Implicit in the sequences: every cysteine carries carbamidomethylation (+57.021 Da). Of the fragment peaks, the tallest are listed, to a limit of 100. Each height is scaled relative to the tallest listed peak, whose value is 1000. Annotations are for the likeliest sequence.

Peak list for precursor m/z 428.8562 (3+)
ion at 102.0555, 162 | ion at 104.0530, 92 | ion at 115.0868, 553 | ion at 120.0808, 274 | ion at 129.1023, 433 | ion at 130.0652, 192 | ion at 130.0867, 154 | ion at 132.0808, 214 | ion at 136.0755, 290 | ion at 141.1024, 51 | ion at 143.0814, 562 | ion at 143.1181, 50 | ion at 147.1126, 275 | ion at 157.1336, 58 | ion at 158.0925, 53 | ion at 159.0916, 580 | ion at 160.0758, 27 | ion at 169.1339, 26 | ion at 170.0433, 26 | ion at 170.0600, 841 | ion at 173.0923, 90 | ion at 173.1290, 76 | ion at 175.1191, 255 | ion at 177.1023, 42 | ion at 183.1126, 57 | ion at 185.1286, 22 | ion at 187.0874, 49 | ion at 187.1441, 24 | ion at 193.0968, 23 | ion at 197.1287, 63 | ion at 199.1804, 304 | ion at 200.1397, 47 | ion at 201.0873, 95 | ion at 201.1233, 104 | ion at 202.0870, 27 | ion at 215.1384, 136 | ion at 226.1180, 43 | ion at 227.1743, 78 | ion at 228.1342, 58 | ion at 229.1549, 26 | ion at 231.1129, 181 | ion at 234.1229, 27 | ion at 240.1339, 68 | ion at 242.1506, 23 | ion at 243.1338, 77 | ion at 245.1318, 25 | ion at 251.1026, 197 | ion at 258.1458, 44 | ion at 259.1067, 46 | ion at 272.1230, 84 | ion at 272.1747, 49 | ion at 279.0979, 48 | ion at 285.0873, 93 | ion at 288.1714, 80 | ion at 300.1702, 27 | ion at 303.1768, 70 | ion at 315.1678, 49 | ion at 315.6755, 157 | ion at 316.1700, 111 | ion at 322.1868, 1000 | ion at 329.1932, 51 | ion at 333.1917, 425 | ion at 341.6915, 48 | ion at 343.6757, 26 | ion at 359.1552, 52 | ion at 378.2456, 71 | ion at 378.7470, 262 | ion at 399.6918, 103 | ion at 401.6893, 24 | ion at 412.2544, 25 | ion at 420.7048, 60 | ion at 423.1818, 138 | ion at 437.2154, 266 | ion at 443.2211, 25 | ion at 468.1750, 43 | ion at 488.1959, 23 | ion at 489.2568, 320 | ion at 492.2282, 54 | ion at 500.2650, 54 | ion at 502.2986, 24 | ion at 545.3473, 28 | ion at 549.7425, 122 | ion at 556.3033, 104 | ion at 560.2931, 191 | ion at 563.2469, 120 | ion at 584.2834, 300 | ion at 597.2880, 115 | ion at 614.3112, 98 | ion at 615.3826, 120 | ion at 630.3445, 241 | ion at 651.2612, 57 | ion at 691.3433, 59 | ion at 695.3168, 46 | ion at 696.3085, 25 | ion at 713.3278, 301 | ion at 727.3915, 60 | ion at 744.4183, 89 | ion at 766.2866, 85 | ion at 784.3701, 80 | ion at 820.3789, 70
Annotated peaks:
ion	m/z
E immonium	102.06
y1-H2O	129.10
y1-NH3	130.09
Y immonium	136.08
y1	147.11
W immonium	159.09
y2-NH3	316.17
y2	333.19
y6-H2O(2+)	401.69
parent-NH3(3+)	423.18
b7-NH3(2+)	468.18
y7(2+)	492.23
y8(2+)	549.74
y4	563.25
y5	691.34
y6	820.38
Likeliest peptide: WDYEKDDWK
Confidence: 0.99
Mods: none; Calculated mass: 1283.5459 Da; Mass error: +0.7 ppm; From protein: Cytochrome c oxidase subunit 4 (PSYICH_LOCUS10883, A0A9P0D333)

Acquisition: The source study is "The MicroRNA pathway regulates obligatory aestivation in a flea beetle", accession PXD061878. Sample origin: Psylliodes chrysocephalus. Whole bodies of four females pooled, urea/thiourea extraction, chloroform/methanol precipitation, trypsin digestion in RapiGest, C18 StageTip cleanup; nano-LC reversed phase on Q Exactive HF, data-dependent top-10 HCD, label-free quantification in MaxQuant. Experimental condition: material: whole body, adult females (pool of 4). The digesting enzyme was trypsin. Fragmentation type: HCD.